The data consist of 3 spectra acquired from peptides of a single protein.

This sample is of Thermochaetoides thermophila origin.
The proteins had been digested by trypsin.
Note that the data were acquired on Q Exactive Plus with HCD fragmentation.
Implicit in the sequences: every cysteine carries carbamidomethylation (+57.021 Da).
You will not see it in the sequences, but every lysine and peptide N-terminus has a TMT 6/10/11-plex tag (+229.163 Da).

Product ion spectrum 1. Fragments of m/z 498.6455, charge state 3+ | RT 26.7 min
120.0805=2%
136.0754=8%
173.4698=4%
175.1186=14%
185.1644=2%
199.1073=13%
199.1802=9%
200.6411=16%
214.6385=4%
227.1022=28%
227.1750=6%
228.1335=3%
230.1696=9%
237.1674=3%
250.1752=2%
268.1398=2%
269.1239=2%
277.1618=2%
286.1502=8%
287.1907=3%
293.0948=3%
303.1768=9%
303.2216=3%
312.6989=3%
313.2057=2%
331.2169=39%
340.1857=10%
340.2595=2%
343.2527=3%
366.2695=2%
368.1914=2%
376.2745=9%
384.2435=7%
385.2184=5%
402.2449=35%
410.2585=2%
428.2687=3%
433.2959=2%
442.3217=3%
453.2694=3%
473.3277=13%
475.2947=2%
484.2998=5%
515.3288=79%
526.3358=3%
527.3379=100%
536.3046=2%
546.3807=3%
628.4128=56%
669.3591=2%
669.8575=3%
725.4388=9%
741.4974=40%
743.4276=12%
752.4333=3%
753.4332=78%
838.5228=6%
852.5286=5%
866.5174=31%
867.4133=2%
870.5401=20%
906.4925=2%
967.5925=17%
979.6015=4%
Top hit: TPVPELIIVQR
Confidence in the match: confident
Peak assignments: y1 (175.12), int. PE-CO (199.11), int. LI-CO (199.18), int. PE (227.10), int. LI (227.18), int. VQ (228.13), intact tag (230.17), y2-NH3 (286.15), y2 (303.18), a1 (303.22), b1 (331.22), int. PEL (340.19), int. LII (340.26), y3-NH3 (385.22), y3 (402.24), b2-H2O (410.26), b2 (428.27), int. PELI (453.27), y8-H2O 2+ (475.29), y8 2+ (484.30), y4 (515.33), b3 (527.34), int. PVPEL (536.30), y5 (628.41), a5 (725.44), y6 (741.50), b5 (753.43), a6 (838.52), y7-H2O (852.53), b6 (866.52), y7 (870.54), y8 (967.59), b7 (979.60)

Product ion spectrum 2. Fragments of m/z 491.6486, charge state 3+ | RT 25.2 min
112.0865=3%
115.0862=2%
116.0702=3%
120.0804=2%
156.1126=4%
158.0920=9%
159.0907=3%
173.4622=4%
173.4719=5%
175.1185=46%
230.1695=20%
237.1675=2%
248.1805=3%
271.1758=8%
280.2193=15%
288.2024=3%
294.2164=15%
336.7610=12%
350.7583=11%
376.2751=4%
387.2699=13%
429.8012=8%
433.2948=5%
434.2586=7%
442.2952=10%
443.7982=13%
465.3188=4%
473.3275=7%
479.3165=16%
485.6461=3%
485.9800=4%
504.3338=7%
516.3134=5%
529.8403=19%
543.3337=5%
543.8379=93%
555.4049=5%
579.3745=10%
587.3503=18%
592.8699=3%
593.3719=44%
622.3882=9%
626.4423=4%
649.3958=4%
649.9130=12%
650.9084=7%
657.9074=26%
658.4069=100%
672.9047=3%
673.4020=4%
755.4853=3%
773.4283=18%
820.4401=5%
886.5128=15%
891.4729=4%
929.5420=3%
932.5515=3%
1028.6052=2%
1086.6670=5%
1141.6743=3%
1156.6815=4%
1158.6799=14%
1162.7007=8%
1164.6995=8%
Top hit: KLWAEVLR
Confidence in the match: confident
Peak assignments: immonium R-NH3 (112.09), y1-NH3 (158.09), immonium W (159.09), y1 (175.12), intact tag (230.17), y2-NH3 (271.18), y2 (288.20), b1 2+ (294.22), b2 2+ (350.76), y3 (387.27), b3 2+ (443.80), b4 2+ (479.32), precursor-H2O 3+ (485.65), precursor-H2O 3+ isotope (485.98), y4 (516.31), b5 2+ (543.84), y5 (587.35), b6 2+ (593.37), b7 2+ (649.91), y6 (773.43), y7 (886.51), b5 (1086.67)

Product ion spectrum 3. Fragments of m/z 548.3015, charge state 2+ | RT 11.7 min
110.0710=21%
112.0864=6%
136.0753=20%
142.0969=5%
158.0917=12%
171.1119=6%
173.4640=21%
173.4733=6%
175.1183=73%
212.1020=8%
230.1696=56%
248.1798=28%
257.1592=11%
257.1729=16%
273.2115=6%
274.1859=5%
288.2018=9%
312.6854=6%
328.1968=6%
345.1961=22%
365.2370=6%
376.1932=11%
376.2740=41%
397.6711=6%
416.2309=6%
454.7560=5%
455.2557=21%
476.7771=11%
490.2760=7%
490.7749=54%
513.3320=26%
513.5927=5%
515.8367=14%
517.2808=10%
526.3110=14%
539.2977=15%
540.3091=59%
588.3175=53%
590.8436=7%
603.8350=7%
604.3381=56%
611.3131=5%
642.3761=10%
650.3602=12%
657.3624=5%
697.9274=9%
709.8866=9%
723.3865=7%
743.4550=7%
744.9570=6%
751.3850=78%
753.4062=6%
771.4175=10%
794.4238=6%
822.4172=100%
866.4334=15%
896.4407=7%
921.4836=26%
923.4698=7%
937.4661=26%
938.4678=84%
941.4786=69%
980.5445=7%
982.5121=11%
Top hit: DTAAYAVR
Confidence in the match: confident
Peak assignments: immonium R-NH3 (112.09), immonium Y (136.08), y1-NH3 (158.09), y1 (175.12), intact tag (230.17), y2-NH3 (257.16), y2 (274.19), y3-NH3 (328.20), b1 (345.20), y4-H2O (490.28), b3 (517.28), precursor-H2O 2+ (539.30), b4 (588.32), y6 (650.36), a5 (723.39), b5 (751.39), a6 (794.42), b6 (822.42), b7 (921.48)

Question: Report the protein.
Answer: General negative regulator of transcription subunit 1 (CTHT_0042750, G0SAL9, Chaetomium thermophilum).